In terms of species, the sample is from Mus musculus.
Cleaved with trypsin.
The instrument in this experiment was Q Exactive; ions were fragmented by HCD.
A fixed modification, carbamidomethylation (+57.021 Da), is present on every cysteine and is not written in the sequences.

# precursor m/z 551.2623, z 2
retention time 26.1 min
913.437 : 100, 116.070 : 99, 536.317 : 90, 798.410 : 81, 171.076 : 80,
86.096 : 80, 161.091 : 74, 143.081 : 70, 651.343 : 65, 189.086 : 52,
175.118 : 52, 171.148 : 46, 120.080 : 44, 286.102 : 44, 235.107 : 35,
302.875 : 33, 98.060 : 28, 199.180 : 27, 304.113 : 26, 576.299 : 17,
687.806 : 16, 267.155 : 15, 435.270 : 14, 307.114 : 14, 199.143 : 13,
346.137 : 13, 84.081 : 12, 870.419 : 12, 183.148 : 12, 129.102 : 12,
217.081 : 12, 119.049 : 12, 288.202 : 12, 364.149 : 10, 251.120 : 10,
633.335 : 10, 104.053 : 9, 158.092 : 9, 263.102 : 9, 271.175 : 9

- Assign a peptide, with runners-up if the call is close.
  STDFDTFLR (prob. 99%)

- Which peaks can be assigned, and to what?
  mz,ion
175.118,y1
288.202,y2
435.270,y3
536.317,y4
651.343,y5
798.410,y6
913.437,y7
189.086,b2
304.113,b3
158.092,y1-NH3
271.175,y2-NH3
633.335,y5-H2O
171.076,b2-H2O
286.102,b3-H2O
161.091,a2
217.081,internal-TD
235.107,internal-DF-CO
263.102,internal-DF
346.137,internal-TDF-H2O
364.149,internal-TDF
86.096,immonium L/I
120.080,immonium F